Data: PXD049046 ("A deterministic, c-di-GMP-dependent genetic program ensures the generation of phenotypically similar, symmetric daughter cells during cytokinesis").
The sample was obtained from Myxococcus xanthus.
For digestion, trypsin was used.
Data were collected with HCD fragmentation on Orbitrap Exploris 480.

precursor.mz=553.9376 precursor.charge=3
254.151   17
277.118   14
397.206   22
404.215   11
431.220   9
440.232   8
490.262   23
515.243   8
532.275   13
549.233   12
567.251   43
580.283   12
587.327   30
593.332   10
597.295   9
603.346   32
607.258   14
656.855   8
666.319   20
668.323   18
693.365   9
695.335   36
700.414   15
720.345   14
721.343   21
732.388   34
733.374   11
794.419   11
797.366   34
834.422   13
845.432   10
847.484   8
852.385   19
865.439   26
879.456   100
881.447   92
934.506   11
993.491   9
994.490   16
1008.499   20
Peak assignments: b6 (567.251) | y6 (695.335) | y8 (865.439) | b7 (666.319) | b9 (852.385) | y9 (994.490) | y5 (532.275) | b6-H2O (549.233) | y4 (404.215) | y5-NH3 (515.243)
Leading candidate: HAAASEVEGLYQADAK (very likely)
Modified residues: none
Elemental formula: C71H110N20O26
Theoretical neutral mass: 1658.7900 Da
Error: +0.6 ppm
Backbone bonds with an ion: 7 of 15
From protein: Acetyl-CoA carboxylase biotin carboxylase subunit (accA, Q9FAF5)
Protein positions: 446-461
Organism: Myxococcus xanthus
Probable second peptide in the scan: LISTLNQYR (2+, m/z 554.31): y4 (580.283) | y5 (693.365) | y6 (794.419) | y7 (881.447)